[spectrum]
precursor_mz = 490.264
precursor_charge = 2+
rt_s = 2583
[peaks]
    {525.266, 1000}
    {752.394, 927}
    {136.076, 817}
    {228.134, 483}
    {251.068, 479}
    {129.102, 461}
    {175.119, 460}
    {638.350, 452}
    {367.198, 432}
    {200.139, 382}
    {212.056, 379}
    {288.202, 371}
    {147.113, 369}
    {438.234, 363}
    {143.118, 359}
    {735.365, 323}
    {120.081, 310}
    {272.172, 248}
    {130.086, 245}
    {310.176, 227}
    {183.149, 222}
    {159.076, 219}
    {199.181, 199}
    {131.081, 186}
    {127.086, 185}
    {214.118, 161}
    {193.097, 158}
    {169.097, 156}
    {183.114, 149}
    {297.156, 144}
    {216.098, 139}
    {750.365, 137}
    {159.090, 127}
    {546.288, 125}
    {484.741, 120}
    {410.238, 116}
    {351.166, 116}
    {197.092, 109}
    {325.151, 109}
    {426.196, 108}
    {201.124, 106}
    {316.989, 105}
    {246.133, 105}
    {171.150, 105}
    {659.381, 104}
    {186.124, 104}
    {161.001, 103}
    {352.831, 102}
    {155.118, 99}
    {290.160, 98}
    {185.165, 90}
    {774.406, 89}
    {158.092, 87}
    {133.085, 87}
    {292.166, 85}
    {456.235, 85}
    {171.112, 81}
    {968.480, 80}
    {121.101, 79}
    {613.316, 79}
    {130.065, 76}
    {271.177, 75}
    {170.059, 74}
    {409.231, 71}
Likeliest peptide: GGINLSAGYK
P(correct): 99%
Could also be: -
PTMs: none
Bond coverage: 7 of 9
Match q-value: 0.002
From protein: SusC/RagA family TonB-linked outer membrane protein (GCM10007049_36030, A0A918QAR9)
Residues: 908-917
Taxon: Echinicola pacifica
Observed mass: 978.513 Da
Stretches of unproven order: G1-I3
Matched peaks:
129.102 → y1-H2O
130.086 → y1-NH3
131.081 → int(SA-CO)
136.076 → immonium Y
143.118 → int(GI-CO)
147.113 → y1
159.076 → int(SA)
171.112 → int(GI)
183.114 → int(LS-H2O)
200.139 → a3
201.124 → int(LS)
216.098 → int(SAG)
228.134 → b3
292.166 → y2-H2O
310.176 → y2
325.151 → b4-NH3
367.198 → y3
438.234 → y4
525.266 → y5
638.350 → y6
735.365 → y7-NH3
752.394 → y7

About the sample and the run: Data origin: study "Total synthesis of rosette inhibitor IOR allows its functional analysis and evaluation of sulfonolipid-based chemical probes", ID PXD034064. The enzyme used for digestion was trypsin.